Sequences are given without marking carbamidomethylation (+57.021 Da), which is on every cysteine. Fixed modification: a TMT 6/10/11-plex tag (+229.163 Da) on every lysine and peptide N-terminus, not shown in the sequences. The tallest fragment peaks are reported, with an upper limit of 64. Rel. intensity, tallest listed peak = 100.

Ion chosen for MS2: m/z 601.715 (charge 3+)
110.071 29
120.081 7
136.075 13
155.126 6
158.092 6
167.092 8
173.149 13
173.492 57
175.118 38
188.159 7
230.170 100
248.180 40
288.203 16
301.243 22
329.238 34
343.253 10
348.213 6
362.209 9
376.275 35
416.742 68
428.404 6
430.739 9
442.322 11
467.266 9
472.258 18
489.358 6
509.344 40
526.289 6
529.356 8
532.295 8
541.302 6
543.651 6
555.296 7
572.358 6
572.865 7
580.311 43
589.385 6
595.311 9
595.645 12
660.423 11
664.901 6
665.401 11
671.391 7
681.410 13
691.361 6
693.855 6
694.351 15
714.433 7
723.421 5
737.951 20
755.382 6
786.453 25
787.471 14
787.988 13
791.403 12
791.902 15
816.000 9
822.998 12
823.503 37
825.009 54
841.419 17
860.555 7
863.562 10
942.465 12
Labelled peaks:
ion	m/z
y1	376.28
y3	589.39
y4	660.42
y5++	509.34
y9++	681.41
y10++	737.95
b1	329.24
b2	442.32
b3	529.36
b6	786.45
b7++	572.36
b9++	664.90
b10++	714.43
a1	301.24
tag ion	230.17
b7++ isotope	572.87
Sequence: VLSAADKANVK
Confidence: confident
Molecular formula: C72[13C]12H146N17[15N]3O22
Theoretical neutral mass: 1802.1234 Da
Explained intensity: 32%
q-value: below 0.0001
Neutral mass: 1802.123 Da
Order taken from the database: A4-D6

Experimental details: Taxon: Sus scrofa domesticus. The sample: strain: Large White; material: myocardial tissue. Digestion protease: trypsin. Note that the data were acquired on Orbitrap Fusion with HCD fragmentation.